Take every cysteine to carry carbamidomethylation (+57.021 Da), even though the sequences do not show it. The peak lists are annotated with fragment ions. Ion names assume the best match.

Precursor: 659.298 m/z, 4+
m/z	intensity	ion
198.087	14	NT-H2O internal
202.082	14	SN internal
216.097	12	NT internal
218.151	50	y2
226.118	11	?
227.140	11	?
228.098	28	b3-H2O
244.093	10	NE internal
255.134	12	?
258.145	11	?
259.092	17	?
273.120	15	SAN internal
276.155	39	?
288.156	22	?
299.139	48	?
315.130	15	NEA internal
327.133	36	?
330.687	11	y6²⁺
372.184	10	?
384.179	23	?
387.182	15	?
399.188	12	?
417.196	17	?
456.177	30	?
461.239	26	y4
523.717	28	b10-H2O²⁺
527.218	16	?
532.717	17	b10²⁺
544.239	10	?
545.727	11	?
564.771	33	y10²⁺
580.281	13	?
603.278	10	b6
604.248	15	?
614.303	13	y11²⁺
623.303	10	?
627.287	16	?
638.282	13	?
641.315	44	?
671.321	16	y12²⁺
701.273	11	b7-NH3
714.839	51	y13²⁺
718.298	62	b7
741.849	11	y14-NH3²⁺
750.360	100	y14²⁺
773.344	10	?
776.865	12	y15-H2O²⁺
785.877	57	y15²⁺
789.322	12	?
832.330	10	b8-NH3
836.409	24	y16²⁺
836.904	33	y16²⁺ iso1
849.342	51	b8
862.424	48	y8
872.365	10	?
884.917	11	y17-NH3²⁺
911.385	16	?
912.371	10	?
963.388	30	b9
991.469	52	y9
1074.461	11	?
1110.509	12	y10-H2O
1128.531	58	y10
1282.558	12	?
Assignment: SSANKDDMNTAASNVHESDAKNEAK
Reliability: 0.99
PTMs: none
Molecular formula: C103H168N34O45S
Matched intensity: 64%
Cleavages seen: 15 of 24
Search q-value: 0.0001
Stretches of unproven order: S1-D6, S18-D19, A20-K21, N22-E23, A24-K25

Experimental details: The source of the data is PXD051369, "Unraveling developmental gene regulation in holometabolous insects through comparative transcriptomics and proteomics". The specimen is from Bombyx mori. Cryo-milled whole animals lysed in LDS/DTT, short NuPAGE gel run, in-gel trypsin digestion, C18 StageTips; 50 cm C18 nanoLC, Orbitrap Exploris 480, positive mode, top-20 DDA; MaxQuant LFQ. Enzyme used for proteolysis: trypsin. Data were collected with HCD fragmentation on Orbitrap Exploris 480.